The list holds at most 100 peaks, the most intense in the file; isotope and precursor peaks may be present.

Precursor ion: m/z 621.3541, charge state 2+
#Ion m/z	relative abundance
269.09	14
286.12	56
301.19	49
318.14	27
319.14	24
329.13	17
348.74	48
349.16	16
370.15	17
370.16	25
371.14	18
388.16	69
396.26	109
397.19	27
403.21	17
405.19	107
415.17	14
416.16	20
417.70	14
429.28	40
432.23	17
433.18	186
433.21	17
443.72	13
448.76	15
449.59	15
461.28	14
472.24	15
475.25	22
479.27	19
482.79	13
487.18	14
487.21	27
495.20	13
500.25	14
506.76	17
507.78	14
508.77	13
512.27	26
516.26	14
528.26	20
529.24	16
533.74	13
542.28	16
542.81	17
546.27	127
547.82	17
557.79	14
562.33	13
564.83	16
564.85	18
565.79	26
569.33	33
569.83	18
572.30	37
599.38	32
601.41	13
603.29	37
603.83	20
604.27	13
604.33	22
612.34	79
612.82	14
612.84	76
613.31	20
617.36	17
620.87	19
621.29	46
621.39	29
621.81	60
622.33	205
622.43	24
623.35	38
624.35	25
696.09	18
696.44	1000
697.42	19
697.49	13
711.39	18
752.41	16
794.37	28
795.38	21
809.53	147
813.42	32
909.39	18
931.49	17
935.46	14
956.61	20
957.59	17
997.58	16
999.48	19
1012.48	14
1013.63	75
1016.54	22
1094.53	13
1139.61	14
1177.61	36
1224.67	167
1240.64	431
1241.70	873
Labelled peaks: 301.19 (y3 +PGK); 429.28 (y4 +K); 599.38 (y6 +GI); 696.44 (y7 +P); 809.53 (y8 +I); 1013.63 (y10 +GF); 286.12 (b3 +NNG); 433.18 (b4 +F); 546.27 (b5 +I); 813.42 (b8 +PGI); 269.09 (b3-17); 415.17 (b4-18); 416.16 (b4-17); 528.26 (b5-18); 529.24 (b5-17); 612.34 (parent-18^2+); 1241.70 (parent); 319.14 (internal NGF); 396.26 (internal PGIK); 432.23 (internal NGFI); 612.84 (parent-18^2+ isotope)
Likeliest peptide: NNGFIPGIKPGK
Estimated confidence: almost certain
PTMs: none
Bond coverage: 7 of 11
Neutral mass: 1240.694 Da
Order not shown by the fragments: G7-I8, P10-K12

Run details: Proteolysis: trypsin. Run on timsTOF Pro.